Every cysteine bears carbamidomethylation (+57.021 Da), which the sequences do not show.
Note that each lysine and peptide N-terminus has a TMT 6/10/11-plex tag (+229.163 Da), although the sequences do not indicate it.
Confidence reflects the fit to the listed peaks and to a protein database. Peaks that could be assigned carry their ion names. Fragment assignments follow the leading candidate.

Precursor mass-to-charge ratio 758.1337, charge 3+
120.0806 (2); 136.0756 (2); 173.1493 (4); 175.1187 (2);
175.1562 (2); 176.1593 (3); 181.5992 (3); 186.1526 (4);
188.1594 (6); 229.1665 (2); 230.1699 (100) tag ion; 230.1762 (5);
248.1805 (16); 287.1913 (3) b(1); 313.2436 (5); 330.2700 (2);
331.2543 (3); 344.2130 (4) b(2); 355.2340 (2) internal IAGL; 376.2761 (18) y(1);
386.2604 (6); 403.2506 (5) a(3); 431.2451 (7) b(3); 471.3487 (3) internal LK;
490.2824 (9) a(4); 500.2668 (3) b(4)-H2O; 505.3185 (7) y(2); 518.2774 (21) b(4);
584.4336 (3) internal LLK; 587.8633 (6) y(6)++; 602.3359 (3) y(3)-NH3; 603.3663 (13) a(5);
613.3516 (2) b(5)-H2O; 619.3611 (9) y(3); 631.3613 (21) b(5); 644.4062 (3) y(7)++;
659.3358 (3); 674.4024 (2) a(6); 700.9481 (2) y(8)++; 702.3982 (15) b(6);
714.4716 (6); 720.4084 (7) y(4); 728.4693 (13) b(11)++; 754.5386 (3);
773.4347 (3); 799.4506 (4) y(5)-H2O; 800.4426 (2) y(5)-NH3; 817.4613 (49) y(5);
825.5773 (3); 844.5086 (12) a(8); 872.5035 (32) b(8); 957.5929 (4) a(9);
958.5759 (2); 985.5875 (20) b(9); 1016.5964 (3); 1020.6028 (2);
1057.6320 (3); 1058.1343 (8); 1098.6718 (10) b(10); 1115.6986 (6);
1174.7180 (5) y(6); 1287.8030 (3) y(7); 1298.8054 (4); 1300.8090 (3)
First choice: GGSSIAGLLLKPTNEK, probability 99%
Mods: only the fixed ones; Formula: C93[13C]12H181N22[15N]3O29; Calculated monoisotopic mass: 2271.3771 Da; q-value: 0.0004; Precursor neutral mass: 2271.379 Da

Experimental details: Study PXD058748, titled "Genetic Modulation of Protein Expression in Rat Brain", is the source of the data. The origin of the sample is Rattus norvegicus. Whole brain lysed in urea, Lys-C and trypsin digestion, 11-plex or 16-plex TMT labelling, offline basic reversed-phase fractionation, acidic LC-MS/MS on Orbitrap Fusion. The proteins had been digested by trypsin. The fragmentation method was HCD, and the measurements were made on Orbitrap Fusion.